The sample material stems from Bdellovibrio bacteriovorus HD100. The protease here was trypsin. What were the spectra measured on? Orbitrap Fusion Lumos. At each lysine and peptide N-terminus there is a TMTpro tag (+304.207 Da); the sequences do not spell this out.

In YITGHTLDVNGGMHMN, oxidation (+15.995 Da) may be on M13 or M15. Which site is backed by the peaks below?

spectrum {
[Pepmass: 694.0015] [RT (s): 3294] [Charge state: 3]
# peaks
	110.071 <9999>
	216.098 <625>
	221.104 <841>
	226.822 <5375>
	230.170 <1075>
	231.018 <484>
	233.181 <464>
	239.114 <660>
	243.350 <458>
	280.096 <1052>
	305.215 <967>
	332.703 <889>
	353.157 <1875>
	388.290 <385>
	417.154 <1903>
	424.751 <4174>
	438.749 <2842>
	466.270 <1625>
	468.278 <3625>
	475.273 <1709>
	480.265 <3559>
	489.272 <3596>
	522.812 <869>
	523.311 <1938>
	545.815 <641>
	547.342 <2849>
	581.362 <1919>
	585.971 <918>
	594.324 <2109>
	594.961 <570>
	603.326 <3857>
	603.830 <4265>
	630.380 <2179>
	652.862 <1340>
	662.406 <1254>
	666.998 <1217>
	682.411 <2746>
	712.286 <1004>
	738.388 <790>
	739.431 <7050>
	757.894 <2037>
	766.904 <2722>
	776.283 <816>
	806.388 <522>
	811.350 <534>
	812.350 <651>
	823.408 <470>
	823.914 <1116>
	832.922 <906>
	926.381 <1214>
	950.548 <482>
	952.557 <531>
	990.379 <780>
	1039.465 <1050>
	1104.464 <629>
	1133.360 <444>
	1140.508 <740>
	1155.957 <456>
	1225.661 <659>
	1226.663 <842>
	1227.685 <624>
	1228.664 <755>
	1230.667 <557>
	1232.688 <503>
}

A fit to y2 at 280.096 and y3 at 417.154 is obtained with M15 and not with M13. Site assignment: M15 (YITGHTLDVNGGMHM[Oxidation]N).

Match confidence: 0.99
Interpreted peaks:
- 280.096: y2 +M[Oxidation]N
- 417.154: y3 +H
- 776.283: y7
- 990.379: y9 +DV
- 468.278: b1 +Y
- 581.362: b2 +I
- 682.411: b3 +T
- 739.431: b4 +G
- 438.749: b5++ +H
- 489.272: b6++ +T
- 545.815: b7++ +L
- 603.326: b8++ +D
- 652.862: b9++ +V
- 738.388: b11++ +NG
- 766.904: b12++ +G
- 216.098: y2-CH4SO
- 353.157: y3-CH4SO
- 712.286: y7-CH4SO
- 811.350: y8-CH4SO
- 926.381: y9-CH4SO
- 1039.465: y10-CH4SO
- 1140.508: y11-CH4SO
- 480.265: b6-H2O++
- 594.324: b8-H2O++
- 757.894: b12-H2O++
- 823.914: b13-NH3++
- 221.104: int. HT-H2O
- 239.114: int. HT
- 110.071: imm. H
- 305.215: whole tag
- 603.830: b8++ 13C